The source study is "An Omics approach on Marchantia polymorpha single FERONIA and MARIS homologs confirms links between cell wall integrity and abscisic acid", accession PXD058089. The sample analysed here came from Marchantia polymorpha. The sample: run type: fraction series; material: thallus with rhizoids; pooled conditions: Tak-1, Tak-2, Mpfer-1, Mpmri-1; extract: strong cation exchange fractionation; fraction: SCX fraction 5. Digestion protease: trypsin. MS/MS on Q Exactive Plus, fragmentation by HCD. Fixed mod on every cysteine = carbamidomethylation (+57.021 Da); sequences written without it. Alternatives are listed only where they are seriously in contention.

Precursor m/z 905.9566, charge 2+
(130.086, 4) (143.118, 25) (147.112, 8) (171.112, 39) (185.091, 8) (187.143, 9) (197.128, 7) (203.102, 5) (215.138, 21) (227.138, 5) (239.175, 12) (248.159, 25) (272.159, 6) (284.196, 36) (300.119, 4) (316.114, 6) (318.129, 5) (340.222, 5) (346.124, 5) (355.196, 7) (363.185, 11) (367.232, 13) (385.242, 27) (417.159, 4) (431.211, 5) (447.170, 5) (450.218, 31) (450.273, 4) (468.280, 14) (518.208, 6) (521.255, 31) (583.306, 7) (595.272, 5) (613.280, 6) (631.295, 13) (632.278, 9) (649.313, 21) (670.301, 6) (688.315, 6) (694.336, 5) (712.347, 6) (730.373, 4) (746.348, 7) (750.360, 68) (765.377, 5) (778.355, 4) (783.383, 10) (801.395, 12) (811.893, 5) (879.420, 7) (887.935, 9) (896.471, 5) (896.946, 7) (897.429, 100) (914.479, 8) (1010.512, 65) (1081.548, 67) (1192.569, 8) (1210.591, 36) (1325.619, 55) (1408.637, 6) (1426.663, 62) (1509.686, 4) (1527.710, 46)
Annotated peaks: y8+ at 897.43, y7+ at 750.36, y10+ at 1081.55, y9+ at 1010.51, y13+ at 1426.66, y12+ at 1325.62, y14+ at 1527.71, b2+ at 171.11, y11+ at 1210.59, b3+ at 284.20, y5+ at 521.26, y4+ at 450.22, b4+ at 385.24, y2+ at 248.16, a2+ at 143.12, LT internal at 215.14, y6+ at 649.31, b5-H2O+ at 468.28, b4-H2O+ at 367.23, b8+ at 801.40, y3+ at 363.19, b8-H2O+ at 783.38, LT-CO internal at 187.14, TT-H2O internal at 185.09, y1+ at 147.11, b9+ at 914.48, y11-H2O+ at 1192.57, y8-H2O+ at 879.42, b6-H2O+ at 583.31, LT-H2O internal at 197.13, precursor-H2O++ at 896.95, DEA internal at 316.11, b7-H2O+ at 712.35, LTTD internal at 431.21, TT internal at 203.10, TDE internal at 346.12, TTD internal at 318.13, TTDE internal at 447.17, y15-H2O++ at 811.89, b9-H2O+ at 896.47, TDEA internal at 417.16, y1-NH3+ at 130.09, TTD-H2O internal at 300.12
ID: GLLTTDEALFTQASDTK, 99%
Molecular formula: C78H127N19O30 | Monoisotopic mass: 1809.8996 Da | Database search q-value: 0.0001 | Measured neutral mass: 1809.899 Da | Order not fixed by the main ion series: G1-L2